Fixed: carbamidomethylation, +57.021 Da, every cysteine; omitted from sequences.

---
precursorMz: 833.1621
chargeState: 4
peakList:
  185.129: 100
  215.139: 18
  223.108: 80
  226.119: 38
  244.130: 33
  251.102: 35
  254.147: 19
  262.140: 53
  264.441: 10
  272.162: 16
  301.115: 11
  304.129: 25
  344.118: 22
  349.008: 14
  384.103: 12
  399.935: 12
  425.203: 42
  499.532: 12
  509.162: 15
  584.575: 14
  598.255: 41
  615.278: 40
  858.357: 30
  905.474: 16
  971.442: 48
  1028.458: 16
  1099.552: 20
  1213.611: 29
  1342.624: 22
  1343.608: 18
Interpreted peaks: {"b2": 185.129, "SY-CO internal": 223.108, "y2-H2O": 244.130, "SY internal": 251.102, "b3-H2O": 254.147, "y2": 262.140, "b3": 272.162, "NND internal": 344.118, "y3": 425.203, "y4-NH3": 598.255, "y4": 615.278, "y6": 858.357, "y7": 971.442, "y8": 1099.552, "y10": 1342.624}
Possible identities: {"LASYLDKVQALEEANNDLENKIQDW(+3.99)YDK": 0.40}

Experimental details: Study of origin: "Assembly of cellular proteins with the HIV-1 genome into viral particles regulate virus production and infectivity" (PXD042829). Derived from Homo sapiens. Experimental condition: strain: Jurkat Flp-In T-REx; material: GFP-trap immunoprecipitate from cell lysate. Proteolysis was carried out with trypsin. Mass spectrometer: Q Exactive. Fragments with a clear isotope pattern were recalculated as singly charged ions.